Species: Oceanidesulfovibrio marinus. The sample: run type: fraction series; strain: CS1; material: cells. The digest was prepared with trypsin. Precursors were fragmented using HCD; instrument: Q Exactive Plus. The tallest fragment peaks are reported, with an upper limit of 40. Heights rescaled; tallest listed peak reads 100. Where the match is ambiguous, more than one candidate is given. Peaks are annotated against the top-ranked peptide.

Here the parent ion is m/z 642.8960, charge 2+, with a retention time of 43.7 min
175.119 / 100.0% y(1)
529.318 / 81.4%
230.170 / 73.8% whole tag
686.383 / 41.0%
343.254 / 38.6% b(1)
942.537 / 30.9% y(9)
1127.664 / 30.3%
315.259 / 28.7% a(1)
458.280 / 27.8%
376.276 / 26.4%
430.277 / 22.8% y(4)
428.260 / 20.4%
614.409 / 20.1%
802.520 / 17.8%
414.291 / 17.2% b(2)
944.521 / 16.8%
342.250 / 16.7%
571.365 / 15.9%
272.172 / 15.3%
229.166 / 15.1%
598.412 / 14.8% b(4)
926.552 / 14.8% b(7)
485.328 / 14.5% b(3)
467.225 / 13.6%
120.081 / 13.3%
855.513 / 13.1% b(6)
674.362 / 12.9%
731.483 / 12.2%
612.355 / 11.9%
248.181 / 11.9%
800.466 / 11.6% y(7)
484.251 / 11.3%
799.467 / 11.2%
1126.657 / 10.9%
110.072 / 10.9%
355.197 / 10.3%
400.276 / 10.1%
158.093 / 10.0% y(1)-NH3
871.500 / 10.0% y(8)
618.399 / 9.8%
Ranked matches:
  [TMT6plex]-IAALQEALAR [confident, 99%]
Modified residues: a TMT 6/10/11-plex tag on the N-terminus | Explained intensity: 45% | Cleavages seen: 7 of 9 | Protein's organism: Oceanidesulfovibrio marinus | Measured neutral mass: 1283.777 Da | Order not fixed by the main ion series: Q5-E6, L8-A9